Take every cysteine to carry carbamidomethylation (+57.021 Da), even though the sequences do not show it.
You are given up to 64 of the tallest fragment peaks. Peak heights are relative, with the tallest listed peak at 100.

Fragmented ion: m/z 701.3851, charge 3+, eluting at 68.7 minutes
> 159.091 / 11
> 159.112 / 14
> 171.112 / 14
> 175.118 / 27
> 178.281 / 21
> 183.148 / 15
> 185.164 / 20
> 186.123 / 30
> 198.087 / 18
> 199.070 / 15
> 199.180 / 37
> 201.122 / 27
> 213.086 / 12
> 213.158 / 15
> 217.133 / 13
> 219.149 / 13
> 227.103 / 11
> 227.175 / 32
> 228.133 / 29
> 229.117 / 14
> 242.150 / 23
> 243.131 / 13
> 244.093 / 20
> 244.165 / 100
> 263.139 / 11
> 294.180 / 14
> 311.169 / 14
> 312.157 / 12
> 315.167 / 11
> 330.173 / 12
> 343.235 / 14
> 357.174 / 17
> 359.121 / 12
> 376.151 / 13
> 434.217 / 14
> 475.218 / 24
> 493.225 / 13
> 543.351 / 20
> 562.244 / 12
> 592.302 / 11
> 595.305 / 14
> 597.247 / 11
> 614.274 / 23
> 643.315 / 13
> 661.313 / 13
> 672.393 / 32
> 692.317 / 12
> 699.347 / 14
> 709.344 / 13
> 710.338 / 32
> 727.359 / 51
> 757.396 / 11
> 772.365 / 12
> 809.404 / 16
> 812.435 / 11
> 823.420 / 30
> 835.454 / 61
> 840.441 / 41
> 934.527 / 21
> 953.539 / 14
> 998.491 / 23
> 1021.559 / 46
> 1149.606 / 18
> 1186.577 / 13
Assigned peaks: 244.17 -> y2, 343.24 -> y3, 543.35 -> y5, 672.39 -> y6, 835.45 -> y7, 934.53 -> y8, 1021.56 -> y9, 1149.61 -> y10, 228.13 -> b2, 357.17 -> b3, 614.27 -> b5, 727.36 -> b6, 840.44 -> b7, 953.54 -> b8, 597.25 -> b5-NH3, 709.34 -> b6-H2O, 710.34 -> b6-NH3, 823.42 -> b7-NH3, 199.18 -> int(IL-CO), 201.12 -> int(TV), 227.18 -> int(IL), 242.15 -> int(IQ), 244.09 -> int(NE), 263.14 -> int(VY), 315.17 -> int(QSV), 493.23 -> int(VYET)
Call: LNEQEILIQSVYETVVPK
P(correct): 99%
PTMs: none | Chemical formula: C95H156N22O31 | Theoretical neutral mass: 2101.1307 Da | Cleavages seen: 13 of 17 | Precursor neutral mass: 2101.133 Da | Residues whose order the peaks leave open: L1-N2, Q4-E5, T14-V15, P17-K18

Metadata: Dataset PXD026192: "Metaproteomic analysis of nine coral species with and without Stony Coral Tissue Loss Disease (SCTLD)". Conditions of this sample: organism: Dichocoenia stokesii; material: coral nubbin (tissue with skeleton). Proteolysis: trypsin. The data come from Orbitrap Fusion Lumos.